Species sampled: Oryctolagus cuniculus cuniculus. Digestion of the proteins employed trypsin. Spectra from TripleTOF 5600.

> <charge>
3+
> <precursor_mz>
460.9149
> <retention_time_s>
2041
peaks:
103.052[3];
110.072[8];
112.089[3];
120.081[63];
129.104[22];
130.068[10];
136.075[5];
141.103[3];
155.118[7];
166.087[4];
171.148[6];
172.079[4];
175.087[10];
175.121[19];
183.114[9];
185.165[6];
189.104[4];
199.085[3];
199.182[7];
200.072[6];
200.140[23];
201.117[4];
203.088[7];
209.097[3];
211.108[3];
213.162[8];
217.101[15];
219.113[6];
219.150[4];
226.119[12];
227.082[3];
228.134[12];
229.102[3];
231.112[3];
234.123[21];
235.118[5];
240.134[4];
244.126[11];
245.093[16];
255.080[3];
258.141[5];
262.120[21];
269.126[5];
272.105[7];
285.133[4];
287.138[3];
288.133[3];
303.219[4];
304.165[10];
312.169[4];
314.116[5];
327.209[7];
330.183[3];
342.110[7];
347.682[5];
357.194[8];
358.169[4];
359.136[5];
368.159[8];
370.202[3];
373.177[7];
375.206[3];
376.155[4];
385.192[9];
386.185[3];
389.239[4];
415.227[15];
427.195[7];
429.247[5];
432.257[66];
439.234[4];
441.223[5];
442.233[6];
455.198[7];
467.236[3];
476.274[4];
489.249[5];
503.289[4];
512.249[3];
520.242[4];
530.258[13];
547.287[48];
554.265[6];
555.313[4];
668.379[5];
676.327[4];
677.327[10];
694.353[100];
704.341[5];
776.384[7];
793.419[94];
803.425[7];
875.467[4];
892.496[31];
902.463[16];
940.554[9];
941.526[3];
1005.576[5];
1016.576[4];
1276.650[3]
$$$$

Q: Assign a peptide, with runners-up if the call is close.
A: NFNLVVFDKER
How sure: confident, 99%

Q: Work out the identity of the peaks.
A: 694.35 y_5 | 793.42 y_6 | 432.26 y_3 | 120.08 F immonium | 547.29 y_4 | 892.50 y_7 | 200.14 int NL-CO | 234.12 a_2 | 262.12 b_2 | 175.12 y_1 | 245.09 b_2-NH3 | 415.23 y_3-NH3 | 530.26 y_4-NH3 | 228.13 int NL | 304.17 y_2 | 677.33 y_5-NH3 | 213.16 int LV | 776.38 y_6-NH3 | 185.17 int LV-CO | 1005.58 y_8 | 359.14 b_3-NH3 | 347.68 y_5 2+ | 489.25 b_4 | 520.24 int FDKE | 376.16 b_3 | 875.47 y_7-NH3 | 503.29 y_8 2+ | 287.14 y_2-NH3 | 112.09 R-NH3 immonium | 375.21 int FNL

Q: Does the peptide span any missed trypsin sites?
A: 1, on the C-terminal side of K9.

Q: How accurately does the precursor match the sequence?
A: Calculated m/z: 460.9139; error: +2.3 ppm.

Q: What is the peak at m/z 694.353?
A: m/z 694.353 represents y_5, namely the last 5 residues (FDKER), charge 1+.

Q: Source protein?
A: Protein disulfide-isomerase-like protein of the testis (PDILT, G1SWF9), residues 396 to 406.